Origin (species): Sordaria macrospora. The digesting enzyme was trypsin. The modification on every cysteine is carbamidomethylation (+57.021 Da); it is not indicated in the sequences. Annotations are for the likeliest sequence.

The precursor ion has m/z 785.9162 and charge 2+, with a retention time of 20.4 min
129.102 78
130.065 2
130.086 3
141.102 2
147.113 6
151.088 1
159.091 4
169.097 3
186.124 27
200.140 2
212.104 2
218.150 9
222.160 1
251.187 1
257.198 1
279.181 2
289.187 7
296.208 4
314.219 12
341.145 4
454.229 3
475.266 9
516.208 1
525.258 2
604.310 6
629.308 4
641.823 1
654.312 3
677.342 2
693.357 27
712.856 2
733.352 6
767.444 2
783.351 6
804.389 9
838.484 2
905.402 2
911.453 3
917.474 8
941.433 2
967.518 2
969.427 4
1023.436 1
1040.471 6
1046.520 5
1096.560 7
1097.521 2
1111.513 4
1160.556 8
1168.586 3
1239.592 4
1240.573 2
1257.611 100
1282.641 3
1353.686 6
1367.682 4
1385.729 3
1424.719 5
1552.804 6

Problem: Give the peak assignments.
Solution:
m/z 147.11: y1 +K
m/z 218.15: y2 +A
m/z 289.19: y3 +A
m/z 475.27: y4 +W
m/z 604.31: y5 +E
m/z 733.35: y6 +E
m/z 804.39: y7 +A
m/z 917.47: y8 +L
m/z 1046.52: y9 +E
m/z 1160.56: y10 +N
m/z 1257.61: y11 +P
m/z 629.31: y11^2+
m/z 693.36: y12^2+ +K
m/z 186.12: b2 +GK
m/z 314.22: b3 +K
m/z 767.44: b7
m/z 838.48: b8 +A
m/z 967.52: b9 +E
m/z 1096.56: b10 +E
m/z 1282.64: b11 +W
m/z 641.82: b11^2+
m/z 1353.69: b12 +A
m/z 677.34: b12^2+
m/z 1424.72: b13 +A
m/z 712.86: b13^2+
m/z 129.10: y1-H2O
m/z 130.09: y1-NH3
m/z 200.14: y2-H2O
m/z 1239.59: y11-H2O
m/z 1240.57: y11-NH3
m/z 1367.68: y12-H2O
m/z 169.10: b2-NH3
m/z 296.21: b3-H2O
m/z 212.10: int(PN)
m/z 257.20: int(KK)
m/z 341.15: int(PNE)
m/z 454.23: int(PNEL)
m/z 516.21: int(AEEW)
m/z 654.31: int(PNELAE)
m/z 159.09: W immonium

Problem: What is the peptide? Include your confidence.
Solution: GKKPNELAEEWAAK, 99%

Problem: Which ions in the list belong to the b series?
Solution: b2, b3, b7, b8, b9, b10, b11, b12 and b13.

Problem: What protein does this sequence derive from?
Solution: arginine--tRNA ligase (SMACR_08028, A0A8S8ZRE2), residues 172 to 185.

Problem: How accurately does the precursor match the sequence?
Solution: Error in ppm: +1.7 (calculated m/z 785.9148).